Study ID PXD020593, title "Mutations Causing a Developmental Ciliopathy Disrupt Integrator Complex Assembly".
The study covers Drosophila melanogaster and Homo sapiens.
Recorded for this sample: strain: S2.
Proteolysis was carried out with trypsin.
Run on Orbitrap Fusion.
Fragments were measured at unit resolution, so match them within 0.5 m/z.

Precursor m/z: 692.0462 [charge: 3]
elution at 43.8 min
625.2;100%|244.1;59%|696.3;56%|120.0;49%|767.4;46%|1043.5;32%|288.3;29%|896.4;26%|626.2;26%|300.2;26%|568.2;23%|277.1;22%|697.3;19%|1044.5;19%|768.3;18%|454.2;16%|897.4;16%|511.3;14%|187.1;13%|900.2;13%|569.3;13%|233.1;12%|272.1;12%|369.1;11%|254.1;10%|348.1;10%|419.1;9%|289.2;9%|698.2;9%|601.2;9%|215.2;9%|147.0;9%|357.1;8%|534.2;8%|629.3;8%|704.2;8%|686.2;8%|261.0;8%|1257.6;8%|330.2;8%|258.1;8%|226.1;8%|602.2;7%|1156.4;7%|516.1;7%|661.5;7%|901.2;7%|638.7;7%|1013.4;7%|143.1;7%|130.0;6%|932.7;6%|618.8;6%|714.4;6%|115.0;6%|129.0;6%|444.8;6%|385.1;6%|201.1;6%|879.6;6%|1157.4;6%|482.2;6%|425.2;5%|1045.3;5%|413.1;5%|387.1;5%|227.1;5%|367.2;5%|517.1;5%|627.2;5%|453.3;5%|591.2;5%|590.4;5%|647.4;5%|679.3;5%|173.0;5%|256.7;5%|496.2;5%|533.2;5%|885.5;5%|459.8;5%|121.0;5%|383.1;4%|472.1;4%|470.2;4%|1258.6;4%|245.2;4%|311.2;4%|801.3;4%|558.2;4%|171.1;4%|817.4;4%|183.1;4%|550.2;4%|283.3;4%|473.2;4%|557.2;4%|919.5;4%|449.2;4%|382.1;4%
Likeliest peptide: ADIFSLGITLFEAAGGGPLPK
Estimated confidence: confident, 99%
Modifications: none | Error: +1.0 ppm | Explained intensity: 59% | Backbone bonds with an ion: 17 of 20 | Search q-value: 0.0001 | Taxon: Drosophila melanogaster
Peak labels:
y7 625.2
y2 244.1
y8 696.3
Imm-F 120.0
y9 767.4
y11 1043.5
y10 896.4
y7 M+1 626.2
b3 300.2
y6 568.2
y8 M+1 697.3
y11 M+1 1044.5
y9 M+1 768.3
y4 454.2
y10 M+1 897.4
y5 511.3
b2 187.1
a3 272.1
y1 147.0
y3 357.1
b5 534.2
y13^2 or b6-H2O 629.3
b7 704.2
y13 1257.6
y1-NH3 130.0
y15^2 714.4
y1-H2O 129.0
b6 647.4
y8-NH3 679.3
y13 M+1 1258.6
b8 817.4
y6-H2O 550.2